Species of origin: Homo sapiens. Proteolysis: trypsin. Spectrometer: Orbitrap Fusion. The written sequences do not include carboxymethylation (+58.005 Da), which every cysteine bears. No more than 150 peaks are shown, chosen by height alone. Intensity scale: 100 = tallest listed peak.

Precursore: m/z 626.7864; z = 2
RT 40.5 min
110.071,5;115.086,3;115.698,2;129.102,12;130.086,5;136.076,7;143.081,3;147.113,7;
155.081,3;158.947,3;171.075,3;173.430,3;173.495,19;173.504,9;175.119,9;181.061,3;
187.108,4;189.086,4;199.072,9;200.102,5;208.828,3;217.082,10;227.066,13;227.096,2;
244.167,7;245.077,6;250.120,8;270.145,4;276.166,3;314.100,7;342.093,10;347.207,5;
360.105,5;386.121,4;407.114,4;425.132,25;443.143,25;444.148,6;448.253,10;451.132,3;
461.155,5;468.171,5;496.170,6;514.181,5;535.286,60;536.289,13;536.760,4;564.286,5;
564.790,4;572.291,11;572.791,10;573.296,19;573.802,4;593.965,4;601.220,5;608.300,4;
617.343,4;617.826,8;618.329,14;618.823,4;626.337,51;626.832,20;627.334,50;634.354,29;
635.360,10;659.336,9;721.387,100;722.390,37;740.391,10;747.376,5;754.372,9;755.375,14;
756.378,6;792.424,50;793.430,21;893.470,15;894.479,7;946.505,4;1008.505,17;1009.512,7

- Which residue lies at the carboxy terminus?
  Arginine, written R.

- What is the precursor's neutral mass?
  Taking the proton mass 1.00728 off the m/z and then multiplying by 2 gives 1251.558 Da.

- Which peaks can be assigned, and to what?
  {"171.075": "int. ST-H2O", "175.119": "y1", "187.108": "int. SV", "189.086": "int. ST", "217.082": "a2", "227.066": "b2-H2O", "245.077": "b2", "276.166": "y2", "342.093": "b3-H2O", "347.207": "y3", "360.105": "b3", "443.143": "b4-H2O", "444.148": "b4-H2O M+1", "448.253": "y4", "461.155": "b4", "514.181": "b5-H2O", "535.286": "y5", "536.289": "y5 M+1", "634.354": "y6", "635.360": "y6 M+1", "721.387": "y7", "722.390": "y7 M+1", "792.424": "y8", "793.430": "y8 M+1", "893.470": "y9", "894.479": "y9 M+1", "1008.505": "y10", "1009.512": "y10 M+1"}

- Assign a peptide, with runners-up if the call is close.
  EDDTASVSTATR
Certainty: 0.99